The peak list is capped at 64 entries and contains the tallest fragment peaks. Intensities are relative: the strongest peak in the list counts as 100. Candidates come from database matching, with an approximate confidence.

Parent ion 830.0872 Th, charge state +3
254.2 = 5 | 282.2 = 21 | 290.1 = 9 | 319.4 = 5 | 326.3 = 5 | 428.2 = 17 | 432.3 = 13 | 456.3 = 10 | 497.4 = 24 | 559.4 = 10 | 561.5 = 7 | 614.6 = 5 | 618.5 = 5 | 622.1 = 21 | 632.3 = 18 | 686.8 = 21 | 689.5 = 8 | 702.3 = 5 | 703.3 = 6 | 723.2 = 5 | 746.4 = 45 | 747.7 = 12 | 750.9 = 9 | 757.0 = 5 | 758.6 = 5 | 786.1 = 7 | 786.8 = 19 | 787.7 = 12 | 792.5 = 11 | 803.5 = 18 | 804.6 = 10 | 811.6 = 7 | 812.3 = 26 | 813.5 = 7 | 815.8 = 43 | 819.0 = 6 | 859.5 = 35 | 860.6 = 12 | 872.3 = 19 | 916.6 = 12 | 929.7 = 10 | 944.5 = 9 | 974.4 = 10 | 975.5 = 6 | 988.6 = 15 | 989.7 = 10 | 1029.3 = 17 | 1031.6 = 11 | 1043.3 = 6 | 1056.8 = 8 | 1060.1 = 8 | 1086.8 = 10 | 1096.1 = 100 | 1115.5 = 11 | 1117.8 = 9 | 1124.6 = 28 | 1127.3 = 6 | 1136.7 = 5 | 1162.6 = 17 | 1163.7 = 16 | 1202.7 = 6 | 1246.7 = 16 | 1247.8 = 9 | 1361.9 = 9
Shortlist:
* [Carbamidomethyl]-IKELTERAEDEEEINAELTAK | medium, 65%
* IK[Carbamidomethyl]ELTERAEDEEEINAELTAK | very low, 10%
* other | very low, 25%
Too few site-determining ions to place the modification firmly.
Measured neutral mass: 2487.240 Da
Labelled peaks, taking the likeliest candidate:
282.2  b(2)-17
428.2  b(3)
432.3  y(4)
559.4  y(10)(2+)
561.5  y(5)
622.1  b(10)(2+)
632.3  y(6)
686.8  b(11)(2+)
746.4  y(7)
750.9  b(12)(2+)
815.8  b(13)(2+)
859.5  y(8)
860.6  y(8)+i
872.3  b(14)(2+)
974.4  y(17)(2+)
988.6  y(9)
989.7  y(9)+i
1029.3  b(17)(2+)
1162.6  b(20)-18(2+)
1246.7  y(11)
1247.8  y(11)+i

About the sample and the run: Sample from Mus musculus. Proteomic study of mouse soleus muscle under altered gravity (spaceflight, hypergravity and hindlimb unloading) to find gravity-responsive proteins linked to muscle and bone loss. Muscles from male C57BL/6J mice were analysed against matched controls, and soluble and insoluble protein fractions appear to have been measured separately. Digest: trypsin. Instrument and fragmentation method: LTQ Orbitrap Elite, CID. Fragments were measured at unit resolution, so match them within 0.5 m/z.